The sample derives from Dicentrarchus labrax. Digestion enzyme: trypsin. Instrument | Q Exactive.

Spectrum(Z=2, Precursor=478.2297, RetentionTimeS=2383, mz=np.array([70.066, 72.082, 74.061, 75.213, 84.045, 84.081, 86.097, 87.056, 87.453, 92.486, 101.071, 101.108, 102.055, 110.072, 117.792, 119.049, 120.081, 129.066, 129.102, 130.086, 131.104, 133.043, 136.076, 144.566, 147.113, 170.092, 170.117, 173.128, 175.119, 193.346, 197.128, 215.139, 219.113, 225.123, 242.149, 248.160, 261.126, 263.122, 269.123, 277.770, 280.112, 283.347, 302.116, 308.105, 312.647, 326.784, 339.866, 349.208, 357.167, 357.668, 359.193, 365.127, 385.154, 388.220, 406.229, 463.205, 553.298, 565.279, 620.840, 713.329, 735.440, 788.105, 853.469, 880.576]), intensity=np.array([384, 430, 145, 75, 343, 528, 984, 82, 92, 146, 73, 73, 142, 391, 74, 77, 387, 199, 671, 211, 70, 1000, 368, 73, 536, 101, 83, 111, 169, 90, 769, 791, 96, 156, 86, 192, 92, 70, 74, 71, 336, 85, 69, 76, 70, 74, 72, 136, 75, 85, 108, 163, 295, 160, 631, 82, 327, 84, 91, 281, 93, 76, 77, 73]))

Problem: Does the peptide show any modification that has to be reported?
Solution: Yes. To be listed: carbamidomethylation on C3.

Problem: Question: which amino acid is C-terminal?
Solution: It is lysine (K).

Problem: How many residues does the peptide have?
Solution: 8 amino acid residues.

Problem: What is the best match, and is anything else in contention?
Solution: EIC(+57.02)FGTTK
Confidence: 0.99

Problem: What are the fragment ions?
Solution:
y1+	147.11
y2+	248.16
y3+	349.21
y4+	406.23
y5+	553.30
y6+	713.33
y6++	357.17
y1-H2O+	129.10
y1-NH3+	130.09
y4-H2O+	388.22
b2-H2O+	225.12
b3-H2O+	385.15
a1+	102.06
a2+	215.14
int C(+57.02)FG	365.13
imm. T	74.06
imm. E-H2O	84.05
imm. K-NH3	84.08
imm. L/I	86.10
imm. K	101.11
imm. F	120.08
imm. C(cam)	133.04

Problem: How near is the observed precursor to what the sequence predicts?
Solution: Calculated m/z: 478.2313; error: -3.4 ppm.